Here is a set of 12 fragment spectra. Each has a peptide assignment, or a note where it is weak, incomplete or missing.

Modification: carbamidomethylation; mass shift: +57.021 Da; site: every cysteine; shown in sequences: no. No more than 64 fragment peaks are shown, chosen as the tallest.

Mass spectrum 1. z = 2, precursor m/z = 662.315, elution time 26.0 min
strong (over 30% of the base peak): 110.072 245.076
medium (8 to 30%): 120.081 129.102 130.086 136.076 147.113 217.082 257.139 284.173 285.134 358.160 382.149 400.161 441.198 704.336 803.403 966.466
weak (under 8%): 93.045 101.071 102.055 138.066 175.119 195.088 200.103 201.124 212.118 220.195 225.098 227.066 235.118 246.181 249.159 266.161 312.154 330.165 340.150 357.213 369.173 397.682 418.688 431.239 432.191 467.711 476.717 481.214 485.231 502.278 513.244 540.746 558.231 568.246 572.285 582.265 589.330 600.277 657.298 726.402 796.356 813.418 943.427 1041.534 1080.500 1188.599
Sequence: (+42.01)-SDLYVSDAFHK (85%)
Assignments: 102.06 = a(1), 110.07 = immonium H, 120.08 = immonium F, 129.10 = y(1)-H2O, 130.09 = y(1)-NH3, 136.08 = immonium Y, 147.11 = y(1), 217.08 = a(2), 227.07 = b(2)-H2O, 245.08 = b(2), 257.14 = int(FH-CO), 266.16 = y(2)-H2O, 284.17 = y(2), 285.13 = int(FH), 330.17 = a(3), 340.15 = b(3)-H2O, 358.16 = b(3), 431.24 = y(3), 502.28 = y(4), 600.28 = y(5)-NH3, 704.34 = y(6), 803.40 = y(7), 966.47 = y(8)

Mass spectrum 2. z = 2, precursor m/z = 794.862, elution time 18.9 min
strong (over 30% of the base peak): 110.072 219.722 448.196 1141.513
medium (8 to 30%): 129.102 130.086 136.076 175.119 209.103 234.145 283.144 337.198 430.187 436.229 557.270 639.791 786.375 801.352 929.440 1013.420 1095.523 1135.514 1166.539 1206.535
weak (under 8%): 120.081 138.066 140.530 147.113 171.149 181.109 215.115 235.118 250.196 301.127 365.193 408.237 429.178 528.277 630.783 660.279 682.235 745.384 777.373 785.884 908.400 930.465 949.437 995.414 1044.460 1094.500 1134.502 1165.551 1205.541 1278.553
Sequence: FYHPDKEDGMLSK with a sodium ion in place of a proton (+21.982 Da) (unlocalised) (90%)
Assignments: 110.07 = immonium H, 120.08 = immonium F, 129.10 = y(1)-H2O, 130.09 = y(1)-NH3, 136.08 = immonium Y, 147.11 = y(1), 234.15 = y(2), 235.12 = int(HP), 283.14 = a(2), 301.13 = int(YH), 430.19 = b(3)-H2O, 448.20 = b(3), 630.78 = y(11)-H2O 2+, 639.79 = y(11) 2+, 660.28 = b(5), 801.35 = y(7), 929.44 = y(8), 1044.46 = y(9), 1141.51 = y(10), 1278.55 = y(11)

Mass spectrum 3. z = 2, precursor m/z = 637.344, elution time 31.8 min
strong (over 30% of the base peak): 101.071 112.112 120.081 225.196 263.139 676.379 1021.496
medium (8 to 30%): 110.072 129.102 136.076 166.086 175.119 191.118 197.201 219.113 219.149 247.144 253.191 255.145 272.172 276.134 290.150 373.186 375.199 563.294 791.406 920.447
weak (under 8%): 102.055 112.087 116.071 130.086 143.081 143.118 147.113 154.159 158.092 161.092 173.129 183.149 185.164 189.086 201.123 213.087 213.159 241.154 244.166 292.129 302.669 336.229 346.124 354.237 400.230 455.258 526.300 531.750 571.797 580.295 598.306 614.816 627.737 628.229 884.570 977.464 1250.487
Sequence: (+26.02)-LLTEDIYQPR (80%)
Assignments: 101.07 = immonium Q, 102.06 = immonium E, 112.09 = immonium R-NH3, 112.11 = a(1), 136.08 = immonium Y, 158.09 = y(1)-NH3, 175.12 = y(1), 225.20 = a(2), 253.19 = b(2), 255.15 = y(2)-NH3, 272.17 = y(2), 292.13 = int(YQ), 336.23 = b(3)-H2O, 346.12 = int(TED), 354.24 = b(3), 400.23 = y(3), 563.29 = y(4), 580.30 = b(5)-H2O, 598.31 = b(5), 676.38 = y(5), 791.41 = y(6), 920.45 = y(7), 1021.50 = y(8)

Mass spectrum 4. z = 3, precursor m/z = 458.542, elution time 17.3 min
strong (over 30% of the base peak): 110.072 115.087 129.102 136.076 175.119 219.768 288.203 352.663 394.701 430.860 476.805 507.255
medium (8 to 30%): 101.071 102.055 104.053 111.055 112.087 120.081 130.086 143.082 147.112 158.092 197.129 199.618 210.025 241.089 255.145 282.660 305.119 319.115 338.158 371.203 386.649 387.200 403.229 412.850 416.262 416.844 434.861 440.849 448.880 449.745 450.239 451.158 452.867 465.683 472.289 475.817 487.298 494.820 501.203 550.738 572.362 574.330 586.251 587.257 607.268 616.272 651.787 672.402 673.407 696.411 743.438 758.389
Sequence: AAAQEQYSAAVAR + a calcium ion in place of two protons (+37.947 Da) (site open) (90%)
Assignments: 101.07 = immonium Q, 112.09 = immonium R-NH3, 115.09 = a(2), 136.08 = immonium Y, 143.08 = b(2), 158.09 = y(1)-NH3, 175.12 = y(1), 416.26 = y(4), 434.86 = y(12) 3+, 452.87 = parent-NH3 3+, 487.30 = y(5), 574.33 = y(6), 607.27 = y(11)-H2O 2+, 616.27 = y(11) 2+, 651.79 = y(12) 2+

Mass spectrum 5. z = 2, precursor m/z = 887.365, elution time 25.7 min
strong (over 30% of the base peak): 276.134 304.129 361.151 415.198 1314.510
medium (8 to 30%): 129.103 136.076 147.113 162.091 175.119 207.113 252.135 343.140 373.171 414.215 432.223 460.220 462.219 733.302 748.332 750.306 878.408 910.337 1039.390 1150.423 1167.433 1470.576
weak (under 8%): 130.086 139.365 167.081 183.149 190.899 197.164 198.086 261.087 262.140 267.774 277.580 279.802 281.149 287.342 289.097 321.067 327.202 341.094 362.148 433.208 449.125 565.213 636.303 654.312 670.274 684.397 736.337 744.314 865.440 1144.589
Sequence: (+26.02)-YNGVFQECCQAEDK (85%)
Assignments: 129.10 = y(1)-H2O, 130.09 = y(1)-NH3, 136.08 = immonium Y, 147.11 = y(1), 162.09 = a(1), 262.14 = y(2), 276.13 = a(2), 289.10 = int(CQ), 304.13 = b(2), 321.07 = int(CC), 343.14 = b(3)-H2O, 361.15 = b(3), 373.17 = y(3)-H2O, 432.22 = a(4), 449.13 = int(CCQ), 460.22 = b(4), 462.22 = y(4), 750.31 = y(6), 910.34 = y(7), 1039.39 = y(8), 1150.42 = y(9)-NH3, 1167.43 = y(9), 1314.51 = y(10)

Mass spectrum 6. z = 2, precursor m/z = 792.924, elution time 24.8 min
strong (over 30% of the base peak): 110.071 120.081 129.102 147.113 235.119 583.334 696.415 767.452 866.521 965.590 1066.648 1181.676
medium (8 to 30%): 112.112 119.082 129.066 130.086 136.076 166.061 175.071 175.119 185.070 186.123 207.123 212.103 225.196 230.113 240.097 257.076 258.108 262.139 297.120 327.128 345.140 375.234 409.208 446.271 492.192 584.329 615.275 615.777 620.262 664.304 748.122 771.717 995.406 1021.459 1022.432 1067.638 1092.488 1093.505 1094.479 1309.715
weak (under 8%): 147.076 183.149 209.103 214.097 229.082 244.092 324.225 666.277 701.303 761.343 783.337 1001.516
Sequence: SSTQDTVVALHALSR (99%)
Specificity: one end was not made by the enzyme
Assignments: 110.07 = immonium H, 147.08 = a(2), 175.07 = b(2), 175.12 = y(1), 209.10 = int(HA), 212.10 = int(TQ-H2O), 230.11 = int(TQ), 244.09 = int(QD), 258.11 = b(3)-H2O, 327.13 = int(TQD-H2O), 345.14 = int(TQD), 375.23 = y(3), 446.27 = y(4), 583.33 = y(5), 620.26 = b(6), 696.42 = y(6), 701.30 = b(7)-H2O, 767.45 = y(7), 866.52 = y(8), 965.59 = y(9), 1066.65 = y(10), 1181.68 = y(11), 1309.72 = y(12)

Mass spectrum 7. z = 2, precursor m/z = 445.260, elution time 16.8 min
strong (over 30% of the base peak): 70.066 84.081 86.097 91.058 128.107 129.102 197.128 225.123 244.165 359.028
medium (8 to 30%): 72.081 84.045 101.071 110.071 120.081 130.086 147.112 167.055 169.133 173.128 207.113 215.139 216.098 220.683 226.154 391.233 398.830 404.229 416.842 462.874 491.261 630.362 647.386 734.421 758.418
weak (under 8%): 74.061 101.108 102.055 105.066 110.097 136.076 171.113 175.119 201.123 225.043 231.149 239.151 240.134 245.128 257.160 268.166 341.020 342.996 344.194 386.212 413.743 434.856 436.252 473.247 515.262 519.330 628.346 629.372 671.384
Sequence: (+42.01)-LSQKFPK (90%)
Assignments: 70.07 = immonium P, 84.05 = immonium Q-NH3, 84.08 = immonium K-NH3, 86.10 = immonium L/I, 101.07 = immonium Q, 101.11 = immonium K, 120.08 = immonium F, 128.11 = a(1), 129.10 = y(1)-H2O, 130.09 = y(1)-NH3, 147.11 = y(1), 215.14 = a(2), 225.12 = b(2)-H2O, 226.15 = y(2)-H2O, 244.17 = y(2), 344.19 = int(SQK), 391.23 = y(3), 404.23 = int(QKF), 436.25 = parent-H2O 2+, 491.26 = int(SQKF), 519.33 = y(4), 628.35 = b(5)-H2O, 630.36 = y(5)-NH3, 647.39 = y(5), 734.42 = y(6)

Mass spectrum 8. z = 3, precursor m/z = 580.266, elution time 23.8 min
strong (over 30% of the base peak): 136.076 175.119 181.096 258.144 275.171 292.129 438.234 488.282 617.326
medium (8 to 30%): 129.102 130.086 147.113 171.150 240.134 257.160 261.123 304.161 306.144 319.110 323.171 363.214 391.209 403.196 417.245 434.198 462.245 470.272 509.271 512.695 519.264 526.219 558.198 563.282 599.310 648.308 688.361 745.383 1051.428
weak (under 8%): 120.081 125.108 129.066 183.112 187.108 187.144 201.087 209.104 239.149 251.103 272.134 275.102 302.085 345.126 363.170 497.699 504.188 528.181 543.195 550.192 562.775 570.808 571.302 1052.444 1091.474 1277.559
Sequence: (+26.02)-HESIEENEQEINNK (35%)
Assignments: 129.10 = y(1)-H2O, 130.09 = y(1)-NH3, 147.11 = y(1), 470.27 = y(4)-H2O, 488.28 = y(4), 599.31 = y(5)-H2O, 617.33 = y(5), 745.38 = y(6)

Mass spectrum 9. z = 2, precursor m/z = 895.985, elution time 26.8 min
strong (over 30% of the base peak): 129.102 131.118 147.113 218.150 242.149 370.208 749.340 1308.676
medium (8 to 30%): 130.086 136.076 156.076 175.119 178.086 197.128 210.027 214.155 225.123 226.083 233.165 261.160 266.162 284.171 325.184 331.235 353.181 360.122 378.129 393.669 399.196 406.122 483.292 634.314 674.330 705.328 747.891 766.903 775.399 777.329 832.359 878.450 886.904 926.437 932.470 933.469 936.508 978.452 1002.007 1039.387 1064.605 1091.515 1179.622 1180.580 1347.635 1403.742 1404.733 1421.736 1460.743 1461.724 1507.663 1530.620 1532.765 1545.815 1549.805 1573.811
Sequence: LQQLEDKLNNELLAK plus a sodium ion in place of a proton (+21.982 Da), site not determined (90%)
Assignments: 129.10 = y(1)-H2O, 130.09 = y(1)-NH3, 147.11 = y(1), 214.16 = a(2), 218.15 = y(2), 225.12 = b(2)-NH3, 242.15 = b(2), 331.24 = y(3), 353.18 = b(3)-NH3, 370.21 = b(3), 483.29 = b(4), 674.33 = b(11) 2+, 766.90 = y(13)-NH3 2+, 775.40 = y(13) 2+, 936.51 = y(8), 1064.61 = y(9), 1179.62 = y(10), 1308.68 = y(11), 1347.64 = b(11), 1403.74 = y(12)-H2O, 1404.73 = y(12)-NH3, 1421.74 = y(12), 1460.74 = b(12), 1532.77 = y(13)-NH3, 1545.82 = a(13), 1549.81 = y(13), 1573.81 = b(13)

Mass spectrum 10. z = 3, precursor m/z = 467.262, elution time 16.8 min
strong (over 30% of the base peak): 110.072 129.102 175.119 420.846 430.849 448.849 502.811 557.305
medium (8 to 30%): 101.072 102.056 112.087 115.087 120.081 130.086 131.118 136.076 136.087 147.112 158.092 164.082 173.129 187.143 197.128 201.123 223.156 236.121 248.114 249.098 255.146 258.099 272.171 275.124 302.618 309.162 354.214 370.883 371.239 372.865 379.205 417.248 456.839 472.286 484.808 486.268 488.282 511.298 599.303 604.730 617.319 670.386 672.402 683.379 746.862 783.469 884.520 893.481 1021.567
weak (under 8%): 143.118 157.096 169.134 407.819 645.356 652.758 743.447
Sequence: IQHHTLLAS(+27.99)PVR (90%)
Assignments: 101.07 = immonium Q, 110.07 = immonium H, 112.09 = immonium R-NH3, 158.09 = y(1)-NH3, 175.12 = y(1), 309.16 = b(5) 2+, 354.21 = y(3)-NH3, 371.24 = y(3), 379.21 = b(3), 486.27 = y(4), 511.30 = y(9) 2+, 557.31 = y(5), 599.30 = b(5)-H2O, 617.32 = b(5), 670.39 = y(6), 783.47 = y(7), 884.52 = y(8), 1021.57 = y(9)

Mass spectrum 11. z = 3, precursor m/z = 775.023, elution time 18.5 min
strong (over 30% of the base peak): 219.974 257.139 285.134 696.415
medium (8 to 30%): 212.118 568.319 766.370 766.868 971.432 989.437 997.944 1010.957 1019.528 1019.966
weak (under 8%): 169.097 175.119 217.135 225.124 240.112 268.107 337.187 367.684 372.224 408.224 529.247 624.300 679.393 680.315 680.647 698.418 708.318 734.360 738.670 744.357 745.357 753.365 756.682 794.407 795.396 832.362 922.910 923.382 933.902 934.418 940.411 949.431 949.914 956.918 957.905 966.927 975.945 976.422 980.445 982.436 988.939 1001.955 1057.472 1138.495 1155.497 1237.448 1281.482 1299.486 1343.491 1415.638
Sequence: HFPPAAATDTAADAHDPARPGAK + a calcium ion in place of two protons (+37.947 Da) (site open) (40%)
Assignments: 169.10 = int(PA), 257.14 = a(2), 285.13 = b(2), 337.19 = int(PPAA), 372.22 = y(4), 408.22 = int(PPAAA), 529.25 = y(10) 2+, 679.39 = y(7)-NH3, 680.32 = y(21) 3+, 680.65 = y(21) 3+ M+1, 696.42 = y(7), 708.32 = y(14) 2+, 832.36 = y(8)-NH3, 922.91 = y(19) 2+, 971.43 = y(20) 2+, 976.42 = b(19) 2+, 1010.96 = y(21)-H2O 2+, 1019.97 = y(21) 2+, 1057.47 = y(10), 1155.50 = y(11)-NH3, 1415.64 = y(14)

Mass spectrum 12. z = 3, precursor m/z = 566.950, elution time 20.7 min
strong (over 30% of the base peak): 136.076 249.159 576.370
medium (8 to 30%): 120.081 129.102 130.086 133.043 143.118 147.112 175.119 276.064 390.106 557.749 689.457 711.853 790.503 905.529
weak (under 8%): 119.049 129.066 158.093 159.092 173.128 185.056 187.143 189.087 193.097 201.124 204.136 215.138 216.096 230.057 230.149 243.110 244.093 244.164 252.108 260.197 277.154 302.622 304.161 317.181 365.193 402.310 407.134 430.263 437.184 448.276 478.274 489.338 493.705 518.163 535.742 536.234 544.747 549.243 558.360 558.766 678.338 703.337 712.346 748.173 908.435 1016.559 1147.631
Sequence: YICDNQDTISSK(+14.02)LK (90%)
Assignments: 129.10 = y(1)-H2O, 130.09 = y(1)-NH3, 133.04 = immonium C(cam), 136.08 = immonium Y, 147.11 = y(1), 173.13 = int(IS-CO), 187.14 = int(TI-CO), 201.12 = int(IS), 215.14 = int(TI), 216.10 = int(QD-CO), 230.15 = int(SK(+14.02)), 243.11 = int(NQ), 244.09 = int(QD), 249.16 = a(2), 260.20 = y(2), 276.06 = int(CD), 277.15 = b(2), 317.18 = int(SSK(+14.02)), 390.11 = int(CDN), 402.31 = y(3), 430.26 = int(ISSK(+14.02)), 437.18 = b(3), 489.34 = y(4), 518.16 = int(CDNQ), 558.36 = y(5)-H2O, 576.37 = y(5), 689.46 = y(6), 703.34 = y(12)-NH3 2+, 711.85 = y(12) 2+, 790.50 = y(7), 905.53 = y(8), 1016.56 = y(9)-NH3, 1147.63 = y(10)

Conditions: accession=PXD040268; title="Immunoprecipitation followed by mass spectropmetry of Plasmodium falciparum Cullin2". Species of origin: Plasmodium falciparum 3D7. Saponin-isolated parasites lysed in NP-40 buffer, anti-HA immunoprecipitation with protein A/G beads, SDS elution, in-gel stacking, trypsin digestion; LC-MS/MS on Q Exactive HF with HCD fragmentation. Digested with trypsin. Instrument: Q Exactive HF, HCD.